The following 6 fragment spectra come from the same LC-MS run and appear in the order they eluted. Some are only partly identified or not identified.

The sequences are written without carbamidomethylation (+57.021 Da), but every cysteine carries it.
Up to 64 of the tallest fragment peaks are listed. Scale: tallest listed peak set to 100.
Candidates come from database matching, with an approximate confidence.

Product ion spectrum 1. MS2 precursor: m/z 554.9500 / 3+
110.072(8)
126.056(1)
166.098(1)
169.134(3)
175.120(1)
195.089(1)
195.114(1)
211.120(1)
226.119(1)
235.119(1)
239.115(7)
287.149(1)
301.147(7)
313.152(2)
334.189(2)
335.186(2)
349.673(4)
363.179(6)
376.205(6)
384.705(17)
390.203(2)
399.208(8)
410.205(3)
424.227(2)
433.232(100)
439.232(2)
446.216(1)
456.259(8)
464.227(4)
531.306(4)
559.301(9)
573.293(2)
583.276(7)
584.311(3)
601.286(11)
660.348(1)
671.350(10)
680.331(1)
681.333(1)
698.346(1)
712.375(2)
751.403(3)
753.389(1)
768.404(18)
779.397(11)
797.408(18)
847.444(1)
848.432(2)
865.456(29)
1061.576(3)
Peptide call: HTPQHPVPPSGAPPSR with an M+1 precursor (prob. 0.90)
Peak labels:
110.072 → immonium H
175.120 → y1
195.114 → internal PP
211.120 → a2
226.119 → internal PQ
235.119 → internal HP
239.115 → b2
301.147 → b5²⁺
313.152 → internal PSGA
334.189 → internal HPV
349.673 → b6²⁺
363.179 → internal PQH
384.705 → y8²⁺
390.203 → b7-H2O²⁺
399.208 → b7²⁺
410.205 → internal PPSGA
424.227 → y9-H2O²⁺
433.232 → y9²⁺
439.232 → y4-NH3
446.216 → b4-H2O
456.259 → y4
464.227 → b4
559.301 → internal PQHPV
573.293 → a5
583.276 → b5-H2O
601.286 → b5
671.350 → y7
680.331 → b6-H2O
681.333 → b6-H2O 13C
698.346 → b6
712.375 → y14²⁺
768.404 → y8
779.397 → b7-H2O
797.408 → b7
847.444 → y9-H2O
848.432 → y9-NH3
865.456 → y9
1061.576 → y11

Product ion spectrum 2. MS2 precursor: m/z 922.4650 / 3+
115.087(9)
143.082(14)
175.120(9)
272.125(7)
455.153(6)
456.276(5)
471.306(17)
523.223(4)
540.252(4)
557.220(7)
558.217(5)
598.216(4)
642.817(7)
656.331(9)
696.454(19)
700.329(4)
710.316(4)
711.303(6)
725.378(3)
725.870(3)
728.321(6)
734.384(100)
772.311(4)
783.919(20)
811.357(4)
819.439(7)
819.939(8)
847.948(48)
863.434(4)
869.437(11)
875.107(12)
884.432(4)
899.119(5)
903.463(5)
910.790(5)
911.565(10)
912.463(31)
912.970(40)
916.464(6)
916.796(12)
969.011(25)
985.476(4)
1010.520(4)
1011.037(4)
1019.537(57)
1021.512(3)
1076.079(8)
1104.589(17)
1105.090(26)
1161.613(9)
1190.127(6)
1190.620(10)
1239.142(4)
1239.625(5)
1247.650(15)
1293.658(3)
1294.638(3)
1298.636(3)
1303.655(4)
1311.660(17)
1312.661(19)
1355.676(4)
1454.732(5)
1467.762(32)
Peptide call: AAEN[+0.9840]GNGLTLEGAVPSEQDSQPKPAKR (prob. 0.90); alternatively AAENGN[+0.9840]GLTLEGAVPSEQDSQPKPAKR (prob. 0.05)
Precursor error: +3.8 ppm
Peak labels (best match):
115.087 → a2
143.082 → b2
175.120 → y1
272.125 → b3
456.276 → y8²⁺
471.306 → y4
557.220 → internal PSEQD
558.217 → b6
598.216 → b7-NH3
696.454 → y6
700.329 → a8
710.316 → b8-H2O
711.303 → b8-NH3
725.378 → y13-H2O²⁺
725.870 → y13-NH3²⁺
728.321 → b8
734.384 → y13²⁺
783.919 → y14²⁺
811.357 → b9-H2O
819.439 → y15²⁺
819.939 → y15²⁺ 13C
847.948 → y16²⁺
875.107 → y25³⁺
903.463 → y17-H2O²⁺
912.463 → y17²⁺
912.970 → y17²⁺ 13C
916.464 → parent-H2O³⁺
916.796 → parent-NH3³⁺
969.011 → y18²⁺
1019.537 → y19²⁺
1076.079 → y20²⁺
1104.589 → y21²⁺
1105.090 → y21²⁺ 13C
1161.613 → y22²⁺
1190.127 → y23²⁺
1190.620 → y23²⁺ 13C
1298.636 → b14
1303.655 → y25-NH3²⁺
1467.762 → y13

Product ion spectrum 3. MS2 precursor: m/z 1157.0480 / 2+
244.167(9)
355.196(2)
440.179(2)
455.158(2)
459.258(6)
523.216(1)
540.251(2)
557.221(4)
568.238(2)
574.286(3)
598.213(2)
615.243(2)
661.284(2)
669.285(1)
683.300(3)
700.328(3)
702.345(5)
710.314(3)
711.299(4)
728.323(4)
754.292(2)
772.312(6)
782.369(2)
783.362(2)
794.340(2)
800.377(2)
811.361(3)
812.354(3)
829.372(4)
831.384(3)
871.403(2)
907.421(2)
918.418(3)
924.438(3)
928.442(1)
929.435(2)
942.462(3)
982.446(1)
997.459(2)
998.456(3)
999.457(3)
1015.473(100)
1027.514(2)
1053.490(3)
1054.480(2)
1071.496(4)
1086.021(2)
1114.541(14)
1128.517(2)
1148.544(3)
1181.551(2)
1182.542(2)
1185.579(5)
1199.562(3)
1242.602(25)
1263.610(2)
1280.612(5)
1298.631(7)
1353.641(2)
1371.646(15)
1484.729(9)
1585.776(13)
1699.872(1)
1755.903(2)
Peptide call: AAEN[+0.9840]GNGLTLEGAVPSEQDSQPK (prob. 0.75); alternatively AAENGN[+0.9840]GLTLEGAVPSEQDSQPK (prob. 0.25)
Peak labels (best match):
244.167 → y2
355.196 → y3-NH3
459.258 → y4
557.221 → internal PSEQD
574.286 → y5
598.213 → b7-NH3
615.243 → b7
700.328 → a8
702.345 → y6
710.314 → b8-H2O
711.299 → b8-NH3
728.323 → b8
811.361 → b9-H2O
829.372 → b9
831.384 → y7
918.418 → y8
924.438 → b10-H2O
942.462 → b10
997.459 → y9-H2O
1015.473 → y9
1053.490 → b11-H2O
1054.480 → b11-NH3
1071.496 → b11
1086.021 → y21²⁺
1114.541 → y10
1128.517 → b12
1148.544 → parent-NH3²⁺
1181.551 → b13-H2O
1182.542 → b13-NH3
1185.579 → y11
1199.562 → b13
1242.602 → y12
1280.612 → b14-H2O
1298.631 → b14
1353.641 → y13-H2O
1371.646 → y13
1484.729 → y14
1585.776 → y15

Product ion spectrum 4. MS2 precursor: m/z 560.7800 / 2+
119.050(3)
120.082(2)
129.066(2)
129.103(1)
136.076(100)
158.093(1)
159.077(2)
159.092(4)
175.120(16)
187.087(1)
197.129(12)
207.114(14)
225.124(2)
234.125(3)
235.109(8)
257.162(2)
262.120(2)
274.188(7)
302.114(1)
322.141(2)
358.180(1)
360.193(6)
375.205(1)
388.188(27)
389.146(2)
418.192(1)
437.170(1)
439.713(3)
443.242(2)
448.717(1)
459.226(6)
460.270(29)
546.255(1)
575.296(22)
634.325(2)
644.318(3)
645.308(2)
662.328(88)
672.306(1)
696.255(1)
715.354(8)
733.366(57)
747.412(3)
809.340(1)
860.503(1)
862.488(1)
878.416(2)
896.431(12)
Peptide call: [-17.0265]-QIYASDWVR (prob. 0.99)
Precursor error: +9.4 ppm
Peak labels:
136.076 → immonium Y
158.093 → y1-NH3
159.077 → internal AS
159.092 → immonium W
175.120 → y1
197.129 → a2
207.114 → b2-H2O
225.124 → b2
235.109 → internal YA
257.162 → y2-NH3
274.188 → y2
302.114 → internal DW
322.141 → internal YAS
358.180 → y6-H2O²⁺
360.193 → a3
388.188 → b3
389.146 → internal SDW
437.170 → internal YASD
439.713 → y7-H2O²⁺
443.242 → y3-NH3
448.717 → y7²⁺
459.226 → b4
460.270 → y3
546.255 → b5
575.296 → y4
644.318 → y5-H2O
645.308 → y5-NH3
662.328 → y5
715.354 → y6-H2O
733.366 → y6
878.416 → y7-H2O
896.431 → y7

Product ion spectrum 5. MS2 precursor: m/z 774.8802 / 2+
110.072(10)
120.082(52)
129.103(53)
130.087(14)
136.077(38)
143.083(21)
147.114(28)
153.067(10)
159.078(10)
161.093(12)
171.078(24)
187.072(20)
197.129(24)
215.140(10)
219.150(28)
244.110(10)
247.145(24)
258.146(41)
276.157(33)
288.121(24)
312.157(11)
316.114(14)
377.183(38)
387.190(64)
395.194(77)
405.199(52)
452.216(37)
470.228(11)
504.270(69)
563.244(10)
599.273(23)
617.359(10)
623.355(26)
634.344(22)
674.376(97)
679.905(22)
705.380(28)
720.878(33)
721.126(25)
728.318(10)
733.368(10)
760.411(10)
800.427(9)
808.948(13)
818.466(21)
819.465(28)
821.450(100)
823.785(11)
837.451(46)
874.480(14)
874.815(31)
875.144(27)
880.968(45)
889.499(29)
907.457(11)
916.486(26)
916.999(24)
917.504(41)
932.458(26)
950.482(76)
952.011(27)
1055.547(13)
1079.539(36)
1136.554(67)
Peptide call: [-17.0265]-QLSTGEEFGLVEEK (prob. 0.99)
Precursor error: +6.7 ppm
Peak labels:
120.082 → immonium F
129.103 → y1-H2O
130.087 → y1-NH3
147.114 → y1
159.078 → internal TG
187.072 → internal GE
197.129 → a2
258.146 → y2-H2O
276.157 → y2
288.121 → internal TGE
312.157 → b3
316.114 → internal GEE
387.190 → y3-H2O
395.194 → b4-H2O
405.199 → y3
452.216 → b5-H2O
470.228 → b5
504.270 → y4
599.273 → b6
617.359 → y5
674.376 → y6
728.318 → b7
821.450 → y7
950.482 → y8
1079.539 → y9
1136.554 → y10

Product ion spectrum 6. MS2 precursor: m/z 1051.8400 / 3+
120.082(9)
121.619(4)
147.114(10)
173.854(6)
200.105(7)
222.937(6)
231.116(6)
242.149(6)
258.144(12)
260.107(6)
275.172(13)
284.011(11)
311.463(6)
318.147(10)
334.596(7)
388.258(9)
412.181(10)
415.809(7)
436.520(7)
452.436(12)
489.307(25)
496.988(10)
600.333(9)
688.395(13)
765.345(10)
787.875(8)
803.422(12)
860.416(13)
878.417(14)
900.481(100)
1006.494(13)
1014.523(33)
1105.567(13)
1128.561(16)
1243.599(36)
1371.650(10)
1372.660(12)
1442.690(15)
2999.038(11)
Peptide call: TSFTAEQLQVMQAQFAQDNNPDAQTLQK with an M+1 precursor (prob. 0.85); alternatively another sequence or form (prob. 0.15)
Peak labels:
120.082 → immonium F
147.114 → y1
200.105 → internal QA
231.116 → internal VM
242.149 → internal QL
258.144 → y2-NH3
260.107 → internal MQ
275.172 → y2
318.147 → b3-H2O
388.258 → y3
412.181 → internal PDAQ
489.307 → y4
600.333 → y5-NH3
688.395 → y6
765.345 → b7
803.422 → y7
860.416 → b8-H2O
878.417 → b8
900.481 → y8
1006.494 → b9
1014.523 → y9
1105.567 → b10
1128.561 → y10
1243.599 → y11
1371.650 → y12
1372.660 → y12 13C
1442.690 → y13

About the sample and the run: The sample was sourced from Homo sapiens. Protein digestion was performed with trypsin. For these spectra the fragmentation method was HCD.